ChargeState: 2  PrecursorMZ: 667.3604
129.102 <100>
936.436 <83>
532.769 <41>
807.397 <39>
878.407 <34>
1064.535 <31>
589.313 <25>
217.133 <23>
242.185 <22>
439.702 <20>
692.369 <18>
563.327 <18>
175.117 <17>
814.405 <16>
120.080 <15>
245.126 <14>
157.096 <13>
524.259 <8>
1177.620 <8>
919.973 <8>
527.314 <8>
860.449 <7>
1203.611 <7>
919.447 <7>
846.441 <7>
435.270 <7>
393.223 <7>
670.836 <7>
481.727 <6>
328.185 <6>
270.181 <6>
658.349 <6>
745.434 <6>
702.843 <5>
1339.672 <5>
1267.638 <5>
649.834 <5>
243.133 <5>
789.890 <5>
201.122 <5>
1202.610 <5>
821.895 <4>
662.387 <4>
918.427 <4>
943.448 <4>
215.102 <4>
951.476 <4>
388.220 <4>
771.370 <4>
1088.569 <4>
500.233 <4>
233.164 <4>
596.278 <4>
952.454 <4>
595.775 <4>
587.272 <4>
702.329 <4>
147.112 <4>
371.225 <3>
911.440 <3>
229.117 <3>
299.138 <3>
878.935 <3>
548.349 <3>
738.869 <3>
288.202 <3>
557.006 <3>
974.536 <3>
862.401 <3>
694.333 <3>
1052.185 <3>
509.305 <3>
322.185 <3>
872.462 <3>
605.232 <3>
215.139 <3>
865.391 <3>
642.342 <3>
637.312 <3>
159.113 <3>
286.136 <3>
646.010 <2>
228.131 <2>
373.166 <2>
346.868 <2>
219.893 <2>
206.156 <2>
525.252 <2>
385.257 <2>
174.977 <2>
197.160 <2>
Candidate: GVLKEDEGIAFR
Assignment confidence: high, 99%
PTMs: none; Precursor error: +1.9 ppm; Intensity explained: 57%; Source protein: Peroxiredoxin prdx-2 (prdx-2, A0A0K3AUJ9); Residues: 120-131; Neutral mass: 1332.706 Da; Stretches of unproven order: G1-V2, G8-I9
Peak labels:
120.080	immonium F
129.102	a2
157.096	b2
175.117	y1
242.185	a3
270.181	b3
322.185	y2
371.225	LKE internal
393.223	y3
509.305	b5-18
524.259	y9-17^2
527.314	b5
532.769	y9^2
563.327	y5
589.313	y10^2
642.342	b6
658.349	precursor-18^2
692.369	y6
807.397	y7
918.427	y8-18
936.436	y8
1064.535	y9
1177.620	y10

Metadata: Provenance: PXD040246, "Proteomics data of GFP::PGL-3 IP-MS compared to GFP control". The sample was prepared from Caenorhabditis elegans. Conditions of this sample: material: embryos; treatment: heat stress (26 °C); extract: GFP-Trap immunoprecipitation. Protease for the digest: trypsin. Measured on Orbitrap Exploris 480 (HCD).